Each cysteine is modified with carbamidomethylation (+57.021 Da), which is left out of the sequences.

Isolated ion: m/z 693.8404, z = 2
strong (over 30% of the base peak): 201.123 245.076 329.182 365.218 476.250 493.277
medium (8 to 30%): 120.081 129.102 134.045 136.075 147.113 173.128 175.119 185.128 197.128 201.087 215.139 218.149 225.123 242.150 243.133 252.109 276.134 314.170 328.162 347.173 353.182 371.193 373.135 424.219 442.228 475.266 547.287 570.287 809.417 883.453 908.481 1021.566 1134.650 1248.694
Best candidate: ELQAQIAELQED
Posterior probability: 0.99
Mods: none; Explained intensity: 27%; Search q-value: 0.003; Measured neutral mass: 1385.666 Da
Annotation: {"245.08": "y2-18", "134.05": "y1", "353.18": "b3-18", "371.19": "b3", "215.14": "a2", "373.14": "y3-18", "424.22": "b4-18", "442.23": "b4", "225.12": "b2-18", "243.13": "b2", "570.29": "b5", "883.45": "b8", "314.17": "IAE internal", "328.16": "QAQ internal"}

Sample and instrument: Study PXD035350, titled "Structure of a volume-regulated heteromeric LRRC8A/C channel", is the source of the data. The study covers Homo sapiens and Mus musculus. Digestion protease: trypsin. The mass spectrometer used for acquisition was Orbitrap Exploris 480.